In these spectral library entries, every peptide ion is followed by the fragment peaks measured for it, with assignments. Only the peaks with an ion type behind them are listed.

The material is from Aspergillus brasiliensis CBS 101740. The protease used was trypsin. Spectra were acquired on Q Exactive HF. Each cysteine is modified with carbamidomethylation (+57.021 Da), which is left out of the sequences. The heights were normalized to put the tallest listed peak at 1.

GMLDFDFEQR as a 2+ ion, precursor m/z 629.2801
102.056 (0.32) = imm(E)
120.081 (0.62) = imm(F)
161.075 (0.71) = a2
175.119 (1.00) = y1
189.069 (0.53) = b2
303.178 (0.56) = y2
579.283 (0.64) = y4
841.378 (0.44) = y6
956.405 (0.95) = y7
1069.495 (0.46) = y8
Confidence: firm, 99%

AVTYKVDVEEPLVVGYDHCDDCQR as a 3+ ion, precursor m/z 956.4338
272.160 (0.50) = b3
417.215 (0.23) = b4-18
463.211 (0.32) = y3
578.234 (0.32) = y4
662.377 (0.36) = b6
663.240 (0.32) = y10^2
712.769 (0.32) = y11^2
762.300 (0.27) = y12^2
853.284 (0.30) = y6
867.366 (0.56) = y14^2
867.871 (0.65) = y14^2+i
990.346 (0.55) = y7
996.404 (0.28) = y16^2
1103.467 (0.45) = y18^2
1105.377 (0.38) = y8
1134.568 (0.54) = b10
1268.421 (0.34) = y9
1325.471 (1.00) = y10
1344.684 (0.25) = b12
1424.512 (0.74) = y11
1523.590 (0.31) = y12
Confidence: firm, 99%